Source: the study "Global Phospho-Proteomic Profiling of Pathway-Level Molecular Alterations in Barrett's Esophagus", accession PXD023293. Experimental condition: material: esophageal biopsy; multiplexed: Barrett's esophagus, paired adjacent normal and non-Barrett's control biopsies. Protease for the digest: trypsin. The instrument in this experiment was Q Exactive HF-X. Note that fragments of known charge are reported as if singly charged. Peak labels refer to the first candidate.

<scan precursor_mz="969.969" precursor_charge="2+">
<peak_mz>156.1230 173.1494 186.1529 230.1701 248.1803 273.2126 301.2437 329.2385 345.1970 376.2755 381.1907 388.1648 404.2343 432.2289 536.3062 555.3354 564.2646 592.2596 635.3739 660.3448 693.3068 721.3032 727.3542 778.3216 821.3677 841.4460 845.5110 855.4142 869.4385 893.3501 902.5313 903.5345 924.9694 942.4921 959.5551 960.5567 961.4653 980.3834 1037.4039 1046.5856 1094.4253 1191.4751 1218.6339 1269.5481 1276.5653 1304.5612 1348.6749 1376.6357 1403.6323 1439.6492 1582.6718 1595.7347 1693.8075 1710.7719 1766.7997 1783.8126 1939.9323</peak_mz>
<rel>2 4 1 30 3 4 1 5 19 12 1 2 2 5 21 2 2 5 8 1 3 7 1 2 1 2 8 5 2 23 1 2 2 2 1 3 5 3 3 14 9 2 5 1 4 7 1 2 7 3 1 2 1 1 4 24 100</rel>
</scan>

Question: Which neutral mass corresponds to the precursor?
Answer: 1937.923 Da [(m/z − 1.00728) × 2].

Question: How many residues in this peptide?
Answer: Its length is 14 residues.

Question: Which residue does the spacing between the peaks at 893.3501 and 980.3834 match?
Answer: The gap is 87.0333, which matches serine (S), residue mass 87.0320.

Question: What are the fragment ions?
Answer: 230.17 -> tag ion, 345.20 -> b1, 376.28 -> y1, 404.23 -> a2, 432.23 -> b2, 536.31 -> y2, 564.26 -> a3, 592.26 -> b3, 635.37 -> y3, 693.31 -> a4, 721.30 -> b4, 778.32 -> b5, 845.51 -> y5, 893.35 -> b6, 902.53 -> y6, 959.56 -> y7, 980.38 -> b7, 1037.40 -> b8, 1046.59 -> y8, 1094.43 -> b9, 1191.48 -> b10, 1218.63 -> y10, 1276.57 -> a11, 1304.56 -> b11, 1403.63 -> b12

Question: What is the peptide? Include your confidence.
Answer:
  (tmt)-DSC(cam)Q(deam)GDSGGPLVC(cam)K(tmt), 0.99

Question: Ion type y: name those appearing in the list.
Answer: y1, y2, y3, y5, y6, y7, y8 and y10.

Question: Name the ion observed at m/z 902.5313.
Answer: That peak, m/z 902.5313, is y6: the last 6 residues (GPLVCK), charge 1+.

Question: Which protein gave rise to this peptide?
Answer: Tryptase beta-2 (TPSB2, P20231), residues 218 to 231; it is shared, with other genes numbering 2.